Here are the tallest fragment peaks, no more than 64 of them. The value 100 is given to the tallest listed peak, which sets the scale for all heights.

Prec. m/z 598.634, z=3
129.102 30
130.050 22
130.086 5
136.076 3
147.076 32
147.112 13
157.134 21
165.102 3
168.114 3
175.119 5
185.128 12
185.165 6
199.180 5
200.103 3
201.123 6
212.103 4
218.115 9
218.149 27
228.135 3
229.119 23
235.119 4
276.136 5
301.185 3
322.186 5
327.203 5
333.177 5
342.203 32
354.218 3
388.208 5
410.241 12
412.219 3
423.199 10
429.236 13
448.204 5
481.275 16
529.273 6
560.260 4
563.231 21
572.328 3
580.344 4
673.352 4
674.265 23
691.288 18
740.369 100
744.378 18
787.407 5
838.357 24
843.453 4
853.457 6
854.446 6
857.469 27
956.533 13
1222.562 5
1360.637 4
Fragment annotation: 129.102 -> y1-H2O; 130.086 -> y1-NH3; 147.112 -> y1; 157.134 -> a2; 185.128 -> b2; 201.123 -> y2-NH3; 218.149 -> y2; 322.186 -> internal-ALH; 333.177 -> y3; 388.208 -> internal-LHH; 423.199 -> internal-HGLD; 429.236 -> b8++; 448.204 -> y4; 563.231 -> y5; 572.328 -> b5; 674.265 -> y6-NH3; 691.288 -> y6; 838.357 -> y7; 857.469 -> b8; 956.533 -> b9; 1222.562 -> y11
What it could be:
1. IALHHGLDVFQDDDAK, probability 98%
Mods: none; Elemental formula: C79H120N22O26; Theoretical neutral mass: 1792.8744 Da; Matched intensity: 45%; Cleavages seen: 10 of 15; Observed mass: 1792.880 Da; Peptide ends: one end was not made by the enzyme

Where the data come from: The peptides come from proteins digested with trypsin. For these measurements the instrument was Q Exactive Plus.